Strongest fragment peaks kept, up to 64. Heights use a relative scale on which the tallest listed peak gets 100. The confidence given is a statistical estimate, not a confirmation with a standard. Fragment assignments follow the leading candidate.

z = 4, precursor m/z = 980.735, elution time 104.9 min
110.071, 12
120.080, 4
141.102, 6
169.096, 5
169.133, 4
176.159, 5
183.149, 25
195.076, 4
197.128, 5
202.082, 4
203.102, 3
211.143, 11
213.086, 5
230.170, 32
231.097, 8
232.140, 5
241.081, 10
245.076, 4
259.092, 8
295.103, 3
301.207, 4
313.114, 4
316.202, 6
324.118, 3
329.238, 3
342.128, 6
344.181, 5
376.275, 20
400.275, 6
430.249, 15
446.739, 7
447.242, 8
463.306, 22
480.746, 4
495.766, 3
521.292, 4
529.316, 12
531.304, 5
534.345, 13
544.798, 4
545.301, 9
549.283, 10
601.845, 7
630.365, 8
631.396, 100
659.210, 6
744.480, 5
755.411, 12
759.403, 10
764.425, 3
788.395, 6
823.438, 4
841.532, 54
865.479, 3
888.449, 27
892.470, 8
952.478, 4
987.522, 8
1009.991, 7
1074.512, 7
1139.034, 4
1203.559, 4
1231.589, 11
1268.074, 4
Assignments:
| m/z | ion |
|---|---|
| 376.275 | y1 |
| 463.306 | y2 |
| 534.345 | y3 |
| 631.396 | y4 |
| 316.202 | y4(2+) |
| 744.480 | y5 |
| 841.532 | y6 |
| 301.207 | b1 |
| 430.249 | b2 |
| 529.316 | b3 |
| 630.365 | b4 |
| 759.403 | b5 |
| 888.449 | b6 |
| 987.522 | b7 |
| 1231.589 | b9 |
| 823.438 | b11(2+) |
| 952.478 | b13(2+) |
| 1009.991 | b14(2+) |
| 1074.512 | b15(2+) |
| 1139.034 | b16(2+) |
| 1203.559 | b17(2+) |
| 1268.074 | b18(2+) |
| 141.102 | internal-PA-CO |
| 169.096 | internal-PA |
| 183.149 | internal-LP-CO |
| 202.082 | internal-NS |
| 203.102 | internal-TE-CO |
| 211.143 | internal-LP |
| 213.086 | internal-TE-H2O |
| 231.097 | internal-TE |
| 241.081 | internal-EE-H2O |
| 245.076 | internal-ED |
| 259.092 | internal-EE |
| 230.170 | tag ion |
Proposed peptide: (+229.16)-AEVTEEVEDGK(+229.16)EEDEEEETENSLPIPASK(+229.16), 0.99
Modified residues: a TMT 6/10/11-plex tag on the N-terminus, a TMT 6/10/11-plex tag on K11 and a TMT 6/10/11-plex tag on K29; Calculated mass: 3918.9202 Da; Backbone bonds with an ion: 21 of 28; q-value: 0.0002; Taxon: Homo sapiens; Precursor neutral mass: 3918.911 Da

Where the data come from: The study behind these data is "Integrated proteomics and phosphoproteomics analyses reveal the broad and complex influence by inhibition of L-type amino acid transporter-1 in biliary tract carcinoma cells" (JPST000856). The origin of the sample is Homo sapiens. Recorded for this sample: strain: KKU-100; material: biliary tract cancer cells; extract: whole proteome. enzyme=trypsin. The instrument in this experiment was Q Exactive.